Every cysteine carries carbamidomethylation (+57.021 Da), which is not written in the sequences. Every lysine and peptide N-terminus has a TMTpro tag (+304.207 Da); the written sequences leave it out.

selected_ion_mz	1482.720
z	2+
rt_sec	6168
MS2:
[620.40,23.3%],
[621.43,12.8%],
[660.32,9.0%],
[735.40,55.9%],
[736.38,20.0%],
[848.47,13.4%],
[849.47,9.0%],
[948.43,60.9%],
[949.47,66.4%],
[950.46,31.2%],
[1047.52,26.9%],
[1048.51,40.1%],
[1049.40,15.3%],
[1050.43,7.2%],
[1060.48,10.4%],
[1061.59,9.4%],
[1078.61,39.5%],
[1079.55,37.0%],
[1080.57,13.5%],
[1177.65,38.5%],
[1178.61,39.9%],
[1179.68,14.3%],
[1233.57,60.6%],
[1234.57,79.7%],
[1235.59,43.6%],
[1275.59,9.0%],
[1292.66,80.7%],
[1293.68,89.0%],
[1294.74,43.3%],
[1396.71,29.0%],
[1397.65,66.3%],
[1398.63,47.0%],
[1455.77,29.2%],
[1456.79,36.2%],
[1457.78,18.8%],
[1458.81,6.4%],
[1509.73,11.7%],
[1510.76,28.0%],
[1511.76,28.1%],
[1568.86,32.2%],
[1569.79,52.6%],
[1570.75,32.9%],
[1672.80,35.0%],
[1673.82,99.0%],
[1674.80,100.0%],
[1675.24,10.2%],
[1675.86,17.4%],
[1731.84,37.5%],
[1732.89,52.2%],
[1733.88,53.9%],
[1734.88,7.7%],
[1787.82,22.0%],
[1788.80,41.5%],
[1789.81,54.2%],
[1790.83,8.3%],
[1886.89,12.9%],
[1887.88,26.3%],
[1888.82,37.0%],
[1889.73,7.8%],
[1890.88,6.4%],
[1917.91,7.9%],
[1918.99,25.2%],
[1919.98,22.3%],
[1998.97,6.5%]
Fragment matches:
mz,ion
620.40,b3
660.32,y6
735.40,b4
736.38,b4 iso1
848.47,b5
849.47,b5 iso1
948.43,y9
949.47,b6
950.46,b6 iso1
1047.52,y10
1060.48,b7-H2O
1078.61,b7
1177.65,b8
1233.57,y11
1275.59,b9-NH3
1292.66,b9
1396.71,y12
1455.77,b10
1509.73,y13
1568.86,b11
1672.80,y14
1731.84,b12
1787.82,y15
1886.89,y16
1917.91,b13
Putative peptide: TVDDLTEVDYLYWVGCAGALEDR, probability 0.99
Monoisotopic mass: 2963.4183 Da; Bond coverage: 13 of 22; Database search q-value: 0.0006; Precursor neutral mass: 2963.425 Da

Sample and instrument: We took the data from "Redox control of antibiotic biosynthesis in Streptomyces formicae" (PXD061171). Taxon: Streptomyces formicae. Experimental condition: material: whole-cell biomass; medium: SFM agar; time: 5 days growth. Protease for the digest: trypsin. These are CID spectra acquired on Orbitrap Eclipse. Low-resolution MS/MS; allow 0.5 m/z on fragment masses.